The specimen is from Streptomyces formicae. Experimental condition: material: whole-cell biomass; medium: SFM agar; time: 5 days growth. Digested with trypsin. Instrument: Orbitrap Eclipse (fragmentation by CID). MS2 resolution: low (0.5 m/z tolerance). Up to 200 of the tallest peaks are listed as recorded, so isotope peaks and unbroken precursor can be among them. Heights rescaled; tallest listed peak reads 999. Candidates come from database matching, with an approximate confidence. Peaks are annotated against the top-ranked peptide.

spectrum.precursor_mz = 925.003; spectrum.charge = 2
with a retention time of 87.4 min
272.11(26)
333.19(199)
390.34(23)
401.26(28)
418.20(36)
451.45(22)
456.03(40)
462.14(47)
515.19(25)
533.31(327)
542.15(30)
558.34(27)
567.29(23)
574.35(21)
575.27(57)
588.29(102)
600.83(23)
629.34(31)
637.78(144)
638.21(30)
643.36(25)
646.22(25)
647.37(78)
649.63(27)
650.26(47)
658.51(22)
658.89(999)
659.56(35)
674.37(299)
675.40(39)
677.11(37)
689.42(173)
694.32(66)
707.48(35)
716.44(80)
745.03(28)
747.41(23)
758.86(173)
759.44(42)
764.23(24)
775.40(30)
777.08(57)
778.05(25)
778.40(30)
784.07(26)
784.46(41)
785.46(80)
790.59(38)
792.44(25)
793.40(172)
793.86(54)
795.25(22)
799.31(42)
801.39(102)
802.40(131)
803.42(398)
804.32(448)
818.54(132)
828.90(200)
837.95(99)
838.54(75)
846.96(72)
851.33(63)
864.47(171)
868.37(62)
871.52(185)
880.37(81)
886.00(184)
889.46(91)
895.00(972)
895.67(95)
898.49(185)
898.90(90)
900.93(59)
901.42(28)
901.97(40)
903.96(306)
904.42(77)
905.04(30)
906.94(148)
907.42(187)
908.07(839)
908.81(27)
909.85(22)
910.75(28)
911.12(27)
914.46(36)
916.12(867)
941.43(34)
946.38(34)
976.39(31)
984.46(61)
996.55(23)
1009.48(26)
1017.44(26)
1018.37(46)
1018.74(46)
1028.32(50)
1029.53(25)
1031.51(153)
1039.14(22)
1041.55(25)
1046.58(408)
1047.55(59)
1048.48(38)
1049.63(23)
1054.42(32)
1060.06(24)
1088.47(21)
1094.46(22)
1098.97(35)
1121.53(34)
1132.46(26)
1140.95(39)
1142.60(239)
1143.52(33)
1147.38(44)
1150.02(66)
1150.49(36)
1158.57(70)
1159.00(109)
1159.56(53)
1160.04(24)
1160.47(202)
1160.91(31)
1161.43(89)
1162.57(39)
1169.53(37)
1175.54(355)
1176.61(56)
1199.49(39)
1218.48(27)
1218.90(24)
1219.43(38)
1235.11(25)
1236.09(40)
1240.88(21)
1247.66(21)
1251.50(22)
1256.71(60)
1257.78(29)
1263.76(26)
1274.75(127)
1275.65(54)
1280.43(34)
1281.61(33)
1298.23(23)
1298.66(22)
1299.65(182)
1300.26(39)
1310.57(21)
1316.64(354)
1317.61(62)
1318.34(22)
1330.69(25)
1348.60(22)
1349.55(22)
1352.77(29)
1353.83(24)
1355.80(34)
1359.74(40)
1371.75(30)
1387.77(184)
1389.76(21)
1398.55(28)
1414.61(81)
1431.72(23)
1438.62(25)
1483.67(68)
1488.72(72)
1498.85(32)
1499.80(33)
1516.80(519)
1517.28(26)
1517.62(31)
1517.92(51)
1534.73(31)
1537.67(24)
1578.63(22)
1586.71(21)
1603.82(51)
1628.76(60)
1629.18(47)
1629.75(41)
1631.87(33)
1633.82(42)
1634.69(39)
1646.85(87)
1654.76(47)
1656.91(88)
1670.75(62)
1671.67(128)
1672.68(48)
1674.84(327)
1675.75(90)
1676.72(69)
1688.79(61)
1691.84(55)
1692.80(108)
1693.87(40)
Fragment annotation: 333.19 -> y3 | 462.14 -> y4 | 575.27 -> y5 | 674.37 -> y6 | 803.42 -> y7 | 1031.51 -> y9 | 1160.47 -> y10 | 1316.64 -> y11 | 658.89 -> y11(2+) | 1431.72 -> y12 | 716.44 -> y12(2+) | 418.20 -> b1 | 533.31 -> b2 | 689.42 -> b3 | 818.54 -> b4 | 1046.58 -> b6 | 1175.54 -> b7 | 588.29 -> b7(2+) | 1274.75 -> b8 | 1387.77 -> b9 | 1516.80 -> b10 | 758.86 -> b10(2+) | 1603.82 -> b11 | 802.40 -> b11(2+) | 1674.84 -> b12 | 837.95 -> b12(2+) | 914.46 -> y8-H2O | 1142.60 -> y10-H2O | 1298.66 -> y11-H2O | 1299.65 -> y11-NH3 | 1414.61 -> y12-NH3 | 801.39 -> b4-NH3 | 1158.57 -> b7-NH3 | 1256.71 -> b8-H2O | 1498.85 -> b10-H2O | 1499.80 -> b10-NH3 | 1656.91 -> b12-H2O | 390.34 -> a1 | 889.46 -> a5 | 1646.85 -> a12 | 916.12 -> parent-H2O(2+) | 675.40 -> y6 isotope | 1047.55 -> b6 isotope | 1176.61 -> b7 isotope | 1257.78 -> b8-H2O isotope | 1275.65 -> b8 isotope | 1317.61 -> y11 isotope | 1675.75 -> b12 isotope
Possible sequences:
1) [+304.2071]-IDREVEEVLESAR, 99%
Mods: a TMTpro tag on the N-terminus; Molecular formula: C72[13C]7H134N20[15N]2O28; Calculated monoisotopic mass: 1847.9913 Da; Share of listed intensity explained: 47%; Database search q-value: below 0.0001; Protein match: Acetoin dehydrogenase E1 component alpha-subunit (KY5_0304, A0A291Q158); Position in protein: 287-299; Species: Streptomyces formicae